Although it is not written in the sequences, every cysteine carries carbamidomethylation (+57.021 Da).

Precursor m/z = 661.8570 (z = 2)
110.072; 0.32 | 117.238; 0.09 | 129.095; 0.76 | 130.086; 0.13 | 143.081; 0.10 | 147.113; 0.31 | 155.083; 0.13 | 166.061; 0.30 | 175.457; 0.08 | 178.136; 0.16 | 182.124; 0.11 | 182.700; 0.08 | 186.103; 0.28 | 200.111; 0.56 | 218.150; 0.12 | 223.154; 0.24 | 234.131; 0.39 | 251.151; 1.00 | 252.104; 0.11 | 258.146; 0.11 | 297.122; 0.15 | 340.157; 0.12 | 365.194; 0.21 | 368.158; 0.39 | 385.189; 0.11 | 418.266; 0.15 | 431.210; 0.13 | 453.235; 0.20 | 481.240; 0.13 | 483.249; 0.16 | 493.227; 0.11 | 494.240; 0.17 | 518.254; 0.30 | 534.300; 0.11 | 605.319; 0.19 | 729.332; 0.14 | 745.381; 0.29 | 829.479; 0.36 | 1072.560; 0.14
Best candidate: LHNEPSVQAISK - 0.99
Precursor error: +0.3 ppm; Explained intensity: 39%; Stretches of unproven order: P5-Q8, A9-S11
Peak assignments:
* 147.11 = y1 +K
* 418.27 = y4 +AIS
* 829.48 = y8
* 1072.56 = y10 +NE
* 605.32 = y11^2 +H
* 251.15 = b2 +LH
* 365.19 = b3 +N
* 494.24 = b4 +E
* 453.24 = b8^2
* 130.09 = y1-17
* 223.15 = a2
* 110.07 = immonium H

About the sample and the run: Organisms in this study: Streptococcus pneumoniae TIGR4 and Streptococcus pneumoniae D39. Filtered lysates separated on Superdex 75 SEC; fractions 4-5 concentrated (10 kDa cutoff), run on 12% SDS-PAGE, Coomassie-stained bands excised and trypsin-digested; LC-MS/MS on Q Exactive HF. Cleaved with trypsin. The instrument was Q Exactive HF.